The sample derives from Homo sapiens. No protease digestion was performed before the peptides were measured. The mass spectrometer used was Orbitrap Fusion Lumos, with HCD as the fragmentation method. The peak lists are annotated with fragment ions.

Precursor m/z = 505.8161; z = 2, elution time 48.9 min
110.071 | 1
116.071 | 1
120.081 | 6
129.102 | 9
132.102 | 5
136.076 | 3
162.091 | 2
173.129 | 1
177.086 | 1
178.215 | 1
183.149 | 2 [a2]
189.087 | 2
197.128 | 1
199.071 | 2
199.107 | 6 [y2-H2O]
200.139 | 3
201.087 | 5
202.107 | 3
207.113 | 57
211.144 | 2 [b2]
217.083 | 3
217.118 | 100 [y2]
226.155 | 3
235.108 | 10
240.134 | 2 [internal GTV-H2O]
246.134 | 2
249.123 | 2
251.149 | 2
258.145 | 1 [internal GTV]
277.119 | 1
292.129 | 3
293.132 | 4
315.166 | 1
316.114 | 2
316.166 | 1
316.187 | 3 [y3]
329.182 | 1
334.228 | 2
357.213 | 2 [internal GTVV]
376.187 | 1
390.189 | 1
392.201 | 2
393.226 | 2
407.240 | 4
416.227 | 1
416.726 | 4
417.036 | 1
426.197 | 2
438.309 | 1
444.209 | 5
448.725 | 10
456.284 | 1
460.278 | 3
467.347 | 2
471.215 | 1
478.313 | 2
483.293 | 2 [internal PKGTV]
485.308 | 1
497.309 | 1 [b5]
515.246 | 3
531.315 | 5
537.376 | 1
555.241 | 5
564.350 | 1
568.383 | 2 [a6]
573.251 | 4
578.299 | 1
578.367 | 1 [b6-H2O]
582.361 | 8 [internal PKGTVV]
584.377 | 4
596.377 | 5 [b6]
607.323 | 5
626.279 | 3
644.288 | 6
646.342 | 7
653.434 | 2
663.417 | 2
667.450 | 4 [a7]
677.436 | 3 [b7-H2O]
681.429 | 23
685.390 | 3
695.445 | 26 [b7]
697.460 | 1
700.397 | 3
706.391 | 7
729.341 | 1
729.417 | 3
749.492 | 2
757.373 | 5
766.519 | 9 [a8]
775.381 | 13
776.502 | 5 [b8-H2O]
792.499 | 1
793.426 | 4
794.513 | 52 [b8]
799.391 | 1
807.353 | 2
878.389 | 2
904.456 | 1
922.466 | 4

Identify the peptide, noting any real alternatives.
{"IPKGTVVVPT": "secure, 99%"}
Likely co-fragmented peptide: SFEDAKEAL, 2+, precursor 505.25. Ions: 132.102 is y1, 235.108 is b2, 460.278 is y4, 531.315 is y5, 646.342 is y6, 775.381 is y7, 807.353 is b7, 878.389 is b8